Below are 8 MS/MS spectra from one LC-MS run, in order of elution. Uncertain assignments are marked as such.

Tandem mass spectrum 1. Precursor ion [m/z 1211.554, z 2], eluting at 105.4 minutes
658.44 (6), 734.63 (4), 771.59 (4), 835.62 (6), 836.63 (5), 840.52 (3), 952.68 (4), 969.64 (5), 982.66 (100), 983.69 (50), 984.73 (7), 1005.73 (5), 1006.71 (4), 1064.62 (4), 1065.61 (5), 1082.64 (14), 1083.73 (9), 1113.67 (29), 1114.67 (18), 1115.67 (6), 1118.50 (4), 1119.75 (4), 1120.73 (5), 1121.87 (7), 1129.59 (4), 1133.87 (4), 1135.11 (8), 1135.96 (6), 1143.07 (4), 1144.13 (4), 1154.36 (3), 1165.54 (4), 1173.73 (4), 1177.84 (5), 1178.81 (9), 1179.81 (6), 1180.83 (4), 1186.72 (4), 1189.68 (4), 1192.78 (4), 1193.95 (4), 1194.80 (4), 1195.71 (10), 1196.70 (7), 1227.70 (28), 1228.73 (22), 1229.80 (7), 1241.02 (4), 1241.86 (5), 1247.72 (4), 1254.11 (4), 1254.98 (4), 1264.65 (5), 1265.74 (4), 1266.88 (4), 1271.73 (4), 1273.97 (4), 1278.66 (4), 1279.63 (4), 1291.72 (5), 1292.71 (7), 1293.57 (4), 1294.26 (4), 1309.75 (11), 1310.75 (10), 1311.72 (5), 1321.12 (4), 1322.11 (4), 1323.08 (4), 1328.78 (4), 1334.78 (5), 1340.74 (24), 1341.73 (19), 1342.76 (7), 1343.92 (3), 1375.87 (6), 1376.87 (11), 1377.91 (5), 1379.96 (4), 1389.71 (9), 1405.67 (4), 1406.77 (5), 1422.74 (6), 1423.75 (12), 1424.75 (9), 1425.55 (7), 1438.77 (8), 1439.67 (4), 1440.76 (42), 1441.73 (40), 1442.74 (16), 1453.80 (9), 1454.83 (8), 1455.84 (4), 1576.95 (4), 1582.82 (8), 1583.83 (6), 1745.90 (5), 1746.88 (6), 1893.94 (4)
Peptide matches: {"DQQSAFYEILNMPNLN[Ammonia-loss]EEQR": "45%", "DQQSAFYEILNMPNLNEEQ[Ammonia-loss]R": "30%"}
The site of the modification is ambiguous.
Fragment matches under the best match: y5 at 658.44, y6 at 771.59, b7 at 840.52, b8 at 969.64, y8 at 982.66, y8 M+1 at 983.69, b9-H2O at 1064.62, b9-NH3 at 1065.61, b9 at 1082.64, b9 M+1 at 1083.73, y9 at 1113.67, y9 M+1 at 1114.67, b10-NH3 at 1178.81, b10-NH3 M+1 at 1179.81, b10 at 1195.71, b10 M+1 at 1196.70, y10 at 1227.70, y10 M+1 at 1228.73, b11-H2O at 1291.72, b11-NH3 at 1292.71, b11-NH3 M+1 at 1293.57, b11 at 1309.75, b11 M+1 at 1310.75, y11 at 1340.74, y11 M+1 at 1341.73, b12-H2O at 1422.74, b12-NH3 at 1423.75, b12-NH3 M+1 at 1424.75, b12 at 1440.76, b12 M+1 at 1441.73, y12 at 1453.80, y12 M+1 at 1454.83, y13 at 1582.82, y13 M+1 at 1583.83, y14 at 1745.90, b15-H2O at 1746.88

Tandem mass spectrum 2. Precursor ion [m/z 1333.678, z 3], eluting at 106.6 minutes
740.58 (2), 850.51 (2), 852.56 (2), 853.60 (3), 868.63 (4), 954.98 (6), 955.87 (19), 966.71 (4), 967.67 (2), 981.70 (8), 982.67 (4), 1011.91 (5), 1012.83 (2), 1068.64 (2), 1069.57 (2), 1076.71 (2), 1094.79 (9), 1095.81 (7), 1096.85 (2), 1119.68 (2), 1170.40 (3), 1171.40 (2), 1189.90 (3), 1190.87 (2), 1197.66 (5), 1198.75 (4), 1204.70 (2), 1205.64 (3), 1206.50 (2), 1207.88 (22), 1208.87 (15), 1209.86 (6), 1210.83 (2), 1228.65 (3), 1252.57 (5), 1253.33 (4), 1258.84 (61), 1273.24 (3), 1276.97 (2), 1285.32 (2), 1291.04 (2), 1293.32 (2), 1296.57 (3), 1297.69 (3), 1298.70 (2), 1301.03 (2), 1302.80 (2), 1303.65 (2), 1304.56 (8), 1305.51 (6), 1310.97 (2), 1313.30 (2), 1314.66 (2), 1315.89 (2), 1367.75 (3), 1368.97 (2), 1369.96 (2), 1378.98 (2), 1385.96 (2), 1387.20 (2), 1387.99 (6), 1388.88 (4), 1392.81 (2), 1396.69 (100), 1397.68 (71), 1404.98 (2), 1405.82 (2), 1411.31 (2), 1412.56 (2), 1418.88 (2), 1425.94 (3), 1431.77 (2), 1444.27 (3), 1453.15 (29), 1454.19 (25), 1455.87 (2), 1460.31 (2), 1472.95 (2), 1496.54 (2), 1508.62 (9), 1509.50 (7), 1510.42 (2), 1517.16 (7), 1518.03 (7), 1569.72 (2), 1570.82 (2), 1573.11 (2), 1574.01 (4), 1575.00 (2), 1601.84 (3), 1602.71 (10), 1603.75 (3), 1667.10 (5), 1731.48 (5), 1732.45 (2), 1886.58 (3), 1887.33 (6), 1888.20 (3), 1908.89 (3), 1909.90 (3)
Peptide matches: {"IIPTLEEGLQLPSPTATSQ[+0.9840]LPLESDAVECLNYQHYK": "50%", "IIPTLEEGLQLPSPTATSQLPLESDAVECLN[+0.9840]YQHYK": "15%", "IIPTLEEGLQLPSPTATSQLPLESDAVECLNYQ[+0.9840]HYK": "10%"}
The site of the modification is ambiguous.
Fragment matches under the best match: b8 at 853.60, b9 at 966.71, b9 M+1 at 967.67, y8 at 1068.64, y8 M+1 at 1069.57, b10 or b21^2 at 1094.79, y19^2 at 1119.68, y20^2 at 1170.40, y9 at 1197.66, y9 M+1 at 1198.75, b11 at 1207.88, b11 M+1 at 1208.87, y23^2 at 1304.56, y11 at 1367.75, y25^2 at 1396.69, y26^2 at 1453.15, y13 at 1569.72, y13 M+1 at 1570.82, y28^2 at 1574.01, y29^2 at 1602.71, y30^2 at 1667.10, y31^2 at 1731.48, y16 at 1908.89, y16 M+1 at 1909.90

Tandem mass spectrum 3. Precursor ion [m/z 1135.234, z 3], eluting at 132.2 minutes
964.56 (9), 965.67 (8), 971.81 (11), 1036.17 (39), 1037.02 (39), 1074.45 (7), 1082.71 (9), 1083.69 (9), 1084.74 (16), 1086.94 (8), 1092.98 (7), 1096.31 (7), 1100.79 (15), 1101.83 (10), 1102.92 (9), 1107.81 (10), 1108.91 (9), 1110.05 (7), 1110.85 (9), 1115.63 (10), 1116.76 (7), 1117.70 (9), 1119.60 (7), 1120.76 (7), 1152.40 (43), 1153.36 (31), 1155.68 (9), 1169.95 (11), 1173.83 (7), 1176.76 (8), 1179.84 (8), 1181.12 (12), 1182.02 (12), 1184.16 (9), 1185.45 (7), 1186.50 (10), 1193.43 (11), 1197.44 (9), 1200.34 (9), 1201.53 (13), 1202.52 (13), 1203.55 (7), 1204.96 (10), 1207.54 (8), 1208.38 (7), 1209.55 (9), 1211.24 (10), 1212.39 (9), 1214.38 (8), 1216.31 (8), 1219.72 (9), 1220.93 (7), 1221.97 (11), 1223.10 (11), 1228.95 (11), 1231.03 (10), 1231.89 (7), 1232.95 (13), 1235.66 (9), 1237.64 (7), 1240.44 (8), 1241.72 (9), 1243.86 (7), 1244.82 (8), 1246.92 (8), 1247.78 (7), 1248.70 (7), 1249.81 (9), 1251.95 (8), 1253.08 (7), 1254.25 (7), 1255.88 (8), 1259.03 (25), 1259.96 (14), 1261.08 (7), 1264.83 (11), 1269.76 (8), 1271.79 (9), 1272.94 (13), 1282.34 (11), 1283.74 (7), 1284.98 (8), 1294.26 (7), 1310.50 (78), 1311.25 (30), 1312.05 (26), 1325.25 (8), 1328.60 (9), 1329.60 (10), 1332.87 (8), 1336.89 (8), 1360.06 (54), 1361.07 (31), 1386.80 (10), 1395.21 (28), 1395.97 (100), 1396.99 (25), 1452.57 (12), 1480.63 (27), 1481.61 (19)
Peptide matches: {"SAGDLGIAVCNVPAASVEETADSTLCHILNLYR at M+1": "40%", "SAGDLGIAVCNVPAASVEETADSTLCHILN[+0.9840]LYR": "10%"}
Either deamidation, or the instrument picked a heavier isotope.
Fragment matches under the best match: b22^2 at 1036.17, y21^2 at 1152.40, y24^2 at 1310.50, y25^2 at 1360.06, y26^2 at 1395.21

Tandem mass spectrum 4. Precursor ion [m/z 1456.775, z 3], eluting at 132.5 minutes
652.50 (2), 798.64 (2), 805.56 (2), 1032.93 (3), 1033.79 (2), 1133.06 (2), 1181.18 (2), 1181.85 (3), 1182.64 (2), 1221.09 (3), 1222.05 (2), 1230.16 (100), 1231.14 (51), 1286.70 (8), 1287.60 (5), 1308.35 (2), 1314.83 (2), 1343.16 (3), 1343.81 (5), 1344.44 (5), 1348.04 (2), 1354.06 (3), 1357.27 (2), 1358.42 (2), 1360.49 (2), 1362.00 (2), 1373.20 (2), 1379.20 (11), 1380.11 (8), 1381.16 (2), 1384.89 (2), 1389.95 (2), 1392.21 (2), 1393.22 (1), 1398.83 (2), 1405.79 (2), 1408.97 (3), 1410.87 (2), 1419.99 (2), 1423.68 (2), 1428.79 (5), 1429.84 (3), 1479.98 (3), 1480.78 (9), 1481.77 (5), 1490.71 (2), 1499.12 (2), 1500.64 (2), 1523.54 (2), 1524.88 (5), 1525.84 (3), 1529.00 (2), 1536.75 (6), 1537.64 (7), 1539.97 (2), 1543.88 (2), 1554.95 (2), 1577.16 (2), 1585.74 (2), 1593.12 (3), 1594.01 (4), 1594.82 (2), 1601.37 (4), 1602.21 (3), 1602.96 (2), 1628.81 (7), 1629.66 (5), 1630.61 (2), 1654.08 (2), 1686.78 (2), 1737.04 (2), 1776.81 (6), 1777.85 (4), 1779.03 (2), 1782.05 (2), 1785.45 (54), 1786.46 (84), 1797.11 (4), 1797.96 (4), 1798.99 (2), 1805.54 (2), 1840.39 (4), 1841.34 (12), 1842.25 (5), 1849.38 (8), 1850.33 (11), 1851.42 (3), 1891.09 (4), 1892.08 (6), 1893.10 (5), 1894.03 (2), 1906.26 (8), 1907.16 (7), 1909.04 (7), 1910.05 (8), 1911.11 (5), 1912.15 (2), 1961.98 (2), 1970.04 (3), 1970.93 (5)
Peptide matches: {"ELSVQLQPTDALLCVANLPPSLTQQQ[+0.9840]FEELVRPFGSLER at M+1": "25%", "ELSVQLQPTDALLCVANLPPSLTQQ[+0.9840]QFEELVRPFGSLER at M+1": "20%", "ELSVQLQPTDALLCVANLPPSLTQ[+0.9840]QQFEELVRPFGSLER at M+1": "20%"}
Fragment matches under the best match: y20^2 at 1181.85, y21^2 at 1230.16, y22^2 at 1286.70, y23^2 at 1343.81, y24^2 at 1379.20, b13 at 1408.97, y25^2 at 1428.79, y27^2 at 1536.75, y29^2 at 1628.81, y31^2 at 1737.04, y32^2 at 1785.45, y33-NH3^2 at 1841.34, y33^2 at 1849.38, b18-H2O at 1891.09, b18-NH3 at 1892.08, b18-NH3 M+1 at 1893.10, y34^2 at 1906.26, b18 at 1909.04, b18 M+1 at 1910.05, y35^2 at 1970.04

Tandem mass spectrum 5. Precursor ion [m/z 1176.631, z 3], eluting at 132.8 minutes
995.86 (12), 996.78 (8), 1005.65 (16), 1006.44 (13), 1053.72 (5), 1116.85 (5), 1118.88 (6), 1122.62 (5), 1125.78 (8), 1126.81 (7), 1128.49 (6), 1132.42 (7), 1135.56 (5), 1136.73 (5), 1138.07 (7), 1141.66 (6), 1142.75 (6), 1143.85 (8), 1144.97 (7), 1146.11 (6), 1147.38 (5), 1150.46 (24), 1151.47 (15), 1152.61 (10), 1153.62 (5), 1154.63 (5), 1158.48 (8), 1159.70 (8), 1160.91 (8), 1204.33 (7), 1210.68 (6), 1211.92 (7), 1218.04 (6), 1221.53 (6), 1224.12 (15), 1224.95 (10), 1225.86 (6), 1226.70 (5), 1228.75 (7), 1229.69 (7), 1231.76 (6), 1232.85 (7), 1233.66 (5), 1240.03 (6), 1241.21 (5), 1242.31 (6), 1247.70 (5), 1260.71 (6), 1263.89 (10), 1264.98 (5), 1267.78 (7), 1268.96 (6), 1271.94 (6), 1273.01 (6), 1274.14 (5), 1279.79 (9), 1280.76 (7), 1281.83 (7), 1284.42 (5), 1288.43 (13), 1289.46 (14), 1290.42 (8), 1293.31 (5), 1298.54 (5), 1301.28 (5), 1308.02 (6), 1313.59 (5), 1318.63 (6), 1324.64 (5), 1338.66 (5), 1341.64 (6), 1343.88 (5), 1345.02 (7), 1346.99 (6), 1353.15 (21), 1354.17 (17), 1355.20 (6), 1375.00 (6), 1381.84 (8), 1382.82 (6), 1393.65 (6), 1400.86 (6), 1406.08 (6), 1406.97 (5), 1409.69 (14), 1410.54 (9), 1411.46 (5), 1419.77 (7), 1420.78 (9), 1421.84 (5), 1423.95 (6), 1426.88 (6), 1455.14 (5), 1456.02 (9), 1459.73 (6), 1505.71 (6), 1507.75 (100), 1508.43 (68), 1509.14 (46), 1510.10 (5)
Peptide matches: {"LASEIPVLEEFPLVPICVADKIN[+0.9840]YGVLDWQR": "35%"}
Fragment matches: y17^2 at 995.86, y26^3 at 1005.65, y20^2 at 1150.46, y21^2 at 1224.12, y22-H2O^2 at 1279.79, y23^2 at 1353.15, y24^2 at 1409.69, b13-H2O at 1420.78, b13-H2O M+1 at 1421.84, y12 at 1507.75

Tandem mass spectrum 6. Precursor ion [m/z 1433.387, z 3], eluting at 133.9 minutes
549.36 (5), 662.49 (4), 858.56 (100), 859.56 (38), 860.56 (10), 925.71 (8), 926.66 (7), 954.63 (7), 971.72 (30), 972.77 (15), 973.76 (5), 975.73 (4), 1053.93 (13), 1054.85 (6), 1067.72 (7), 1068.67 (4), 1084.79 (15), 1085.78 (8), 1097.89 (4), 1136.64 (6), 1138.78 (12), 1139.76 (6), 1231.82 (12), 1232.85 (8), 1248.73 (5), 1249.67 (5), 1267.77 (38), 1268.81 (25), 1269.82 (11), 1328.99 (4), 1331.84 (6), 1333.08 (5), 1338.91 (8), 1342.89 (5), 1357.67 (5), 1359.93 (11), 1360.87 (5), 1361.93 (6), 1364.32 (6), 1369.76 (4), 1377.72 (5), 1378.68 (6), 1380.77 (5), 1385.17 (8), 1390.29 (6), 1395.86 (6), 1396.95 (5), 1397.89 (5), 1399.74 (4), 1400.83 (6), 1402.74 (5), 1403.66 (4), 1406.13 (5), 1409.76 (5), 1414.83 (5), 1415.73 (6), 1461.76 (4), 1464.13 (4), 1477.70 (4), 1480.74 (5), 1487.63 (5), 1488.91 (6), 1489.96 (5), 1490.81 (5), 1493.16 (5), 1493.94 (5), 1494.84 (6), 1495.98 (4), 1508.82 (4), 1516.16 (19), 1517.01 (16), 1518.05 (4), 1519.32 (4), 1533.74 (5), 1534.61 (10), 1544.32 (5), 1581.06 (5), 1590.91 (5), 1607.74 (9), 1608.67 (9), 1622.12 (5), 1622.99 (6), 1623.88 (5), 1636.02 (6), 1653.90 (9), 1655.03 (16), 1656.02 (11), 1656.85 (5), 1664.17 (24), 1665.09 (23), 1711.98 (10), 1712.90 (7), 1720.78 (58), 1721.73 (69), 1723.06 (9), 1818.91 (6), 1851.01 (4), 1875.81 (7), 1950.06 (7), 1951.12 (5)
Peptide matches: {"MRPLDIVELAEPEEVEVLEPEEDFEQFLLPVINEMR at M+1": "65%", "MRPLDIVELAEPEEVEVLEPEEDFEQ[Deamidated]FLLPVINEMR": "15%"}
Either deamidation, or the instrument picked a heavier isotope.
Fragment matches under the best match: y4 at 549.36, y5 at 662.49, y7 at 858.56, y7 M+1 at 859.56, y8 at 971.72, y8 M+1 at 972.77, y17^2 at 1053.93, y9 at 1084.79, y9 M+1 at 1085.78, b10 at 1138.78, b10 M+1 at 1139.76, y10 at 1231.82, y10 M+1 at 1232.85, b11 at 1267.77, b11 M+1 at 1268.81, b23^2 at 1331.84, y11-NH3 at 1342.89, y11 at 1359.93, y11 M+1 at 1360.87, y23^2 at 1402.74, y12 at 1488.91, y12 M+1 at 1489.96, b13 at 1493.94, b13 M+1 at 1494.84, y25^2 at 1516.16, b27^2 at 1607.74, b14 at 1622.99, b14 M+1 at 1623.88, y13 at 1636.02, b28-H2O^2 at 1655.03, b28^2 at 1664.17, b29^2 at 1720.78, b16 at 1851.01, b17 at 1950.06, b17 M+1 at 1951.12

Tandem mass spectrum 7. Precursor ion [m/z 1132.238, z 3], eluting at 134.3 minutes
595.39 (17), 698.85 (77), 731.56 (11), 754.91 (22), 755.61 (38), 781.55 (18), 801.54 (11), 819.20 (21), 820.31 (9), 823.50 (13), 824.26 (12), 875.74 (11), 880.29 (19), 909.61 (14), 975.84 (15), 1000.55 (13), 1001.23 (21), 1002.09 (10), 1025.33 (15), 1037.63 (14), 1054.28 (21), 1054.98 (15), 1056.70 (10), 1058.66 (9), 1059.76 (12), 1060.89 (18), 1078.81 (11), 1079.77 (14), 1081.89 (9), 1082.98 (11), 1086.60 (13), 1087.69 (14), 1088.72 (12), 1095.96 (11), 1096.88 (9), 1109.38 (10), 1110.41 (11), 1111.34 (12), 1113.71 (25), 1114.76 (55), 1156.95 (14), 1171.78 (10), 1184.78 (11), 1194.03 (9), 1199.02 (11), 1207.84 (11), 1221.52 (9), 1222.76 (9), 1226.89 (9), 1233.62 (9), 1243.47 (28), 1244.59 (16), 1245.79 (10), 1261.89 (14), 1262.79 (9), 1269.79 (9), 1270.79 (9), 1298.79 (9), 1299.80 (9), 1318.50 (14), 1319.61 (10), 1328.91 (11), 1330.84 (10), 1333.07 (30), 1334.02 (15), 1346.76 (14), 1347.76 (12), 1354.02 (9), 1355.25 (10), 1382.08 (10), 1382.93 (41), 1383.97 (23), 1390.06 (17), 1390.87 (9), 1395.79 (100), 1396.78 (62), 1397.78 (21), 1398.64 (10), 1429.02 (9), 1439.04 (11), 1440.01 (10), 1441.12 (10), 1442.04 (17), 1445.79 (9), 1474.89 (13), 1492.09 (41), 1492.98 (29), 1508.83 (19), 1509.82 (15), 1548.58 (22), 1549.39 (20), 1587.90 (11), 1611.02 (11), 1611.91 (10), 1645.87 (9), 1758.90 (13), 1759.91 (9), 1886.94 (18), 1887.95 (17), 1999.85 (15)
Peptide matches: {"DAIITCNPEEFIVEALQLPNFQQSVQEYR": "90%"}
Source protein: Zinc phosphodiesterase ELAC protein 2 (ELAC2, Q9BQ52)
Fragment matches: y4 at 595.39, b7 at 731.56, y6 at 781.55, y13^2 at 819.20, b15^2 at 823.50, y14^2 at 875.74, b16^2 at 880.29, y7 at 909.61, y16^2 at 975.84, b18^2 at 1000.55, y17^2 at 1025.33, y8 at 1037.63, y18^2 at 1081.89, b10 at 1086.60, y9 at 1184.78, b11 at 1233.62, y10 at 1298.79, y22^2 at 1333.07, b12 at 1346.76, b12 M+1 at 1347.76, y23^2 at 1390.06, y11 at 1395.79, y11 M+1 at 1396.78, b13 at 1445.79, y25^2 at 1492.09, y12 at 1508.83, y12 M+1 at 1509.82, y26^2 at 1548.58, b28^2 at 1611.02, b15 at 1645.87, b16 at 1758.90, b16 M+1 at 1759.91, b17 at 1886.94, b17 M+1 at 1887.95

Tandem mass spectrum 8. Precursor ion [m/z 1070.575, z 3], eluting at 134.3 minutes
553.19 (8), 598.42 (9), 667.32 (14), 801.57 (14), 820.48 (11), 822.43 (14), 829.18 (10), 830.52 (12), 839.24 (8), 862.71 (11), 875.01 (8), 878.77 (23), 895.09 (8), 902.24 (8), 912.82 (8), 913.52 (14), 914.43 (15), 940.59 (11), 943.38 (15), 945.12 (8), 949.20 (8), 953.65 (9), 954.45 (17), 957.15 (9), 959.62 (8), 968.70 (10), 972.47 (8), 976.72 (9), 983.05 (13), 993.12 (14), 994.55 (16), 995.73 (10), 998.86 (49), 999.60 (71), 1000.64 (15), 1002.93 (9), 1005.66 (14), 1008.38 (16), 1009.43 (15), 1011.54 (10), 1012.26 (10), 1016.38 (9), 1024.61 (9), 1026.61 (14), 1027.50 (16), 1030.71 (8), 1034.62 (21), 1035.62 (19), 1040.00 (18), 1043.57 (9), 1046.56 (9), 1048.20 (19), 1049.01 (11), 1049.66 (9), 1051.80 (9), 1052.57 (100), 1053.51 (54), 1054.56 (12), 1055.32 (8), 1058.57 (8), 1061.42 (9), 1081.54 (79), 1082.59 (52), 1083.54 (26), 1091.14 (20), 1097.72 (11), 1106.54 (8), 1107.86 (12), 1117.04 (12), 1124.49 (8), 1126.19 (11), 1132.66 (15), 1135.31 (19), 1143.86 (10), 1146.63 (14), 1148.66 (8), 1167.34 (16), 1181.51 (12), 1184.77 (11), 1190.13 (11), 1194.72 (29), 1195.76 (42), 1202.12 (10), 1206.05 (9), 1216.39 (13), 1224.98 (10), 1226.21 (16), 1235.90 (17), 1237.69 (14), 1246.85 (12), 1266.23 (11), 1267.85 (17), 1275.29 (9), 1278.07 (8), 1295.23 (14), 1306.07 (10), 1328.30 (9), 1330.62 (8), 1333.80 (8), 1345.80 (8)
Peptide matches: {"AAQVALLYLQELAEELSTALPAPVSCPEGPK at M+1": "60%"}
Fragment matches: b7 at 667.32, b8 at 830.52, b16^2 at 878.77, y9 at 913.52, b18^2 at 972.47, b19-H2O^2 at 998.86, y11 at 1081.54, y11 M+1 at 1082.59, y22-H2O^2 at 1124.49, b22^2 at 1148.66, y23^2 at 1190.13, y12 at 1194.72, b24^2 at 1246.85, y25^2 at 1328.30

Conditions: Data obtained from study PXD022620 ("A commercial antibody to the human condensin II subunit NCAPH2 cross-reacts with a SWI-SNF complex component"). Organism(s): Homo sapiens. Immunoprecipitated proteins digested on beads; peptides on PepMap C18 trap and 50 cm PepMap C18 column, 4-32% ACN 90 min gradient; Orbitrap Fusion or Fusion Lumos, HCD fragmentation, ion-trap MS2, data-dependent acquisition. Conditions of this sample: extract: on-bead tryptic digest of immunoprecipitate; method: Orbitrap Fusion Lumos, 50 cm C18 column. Cleavage enzyme: trypsin. Ion dissociation was performed by CID. MS2 resolution: low (0.5 m/z tolerance).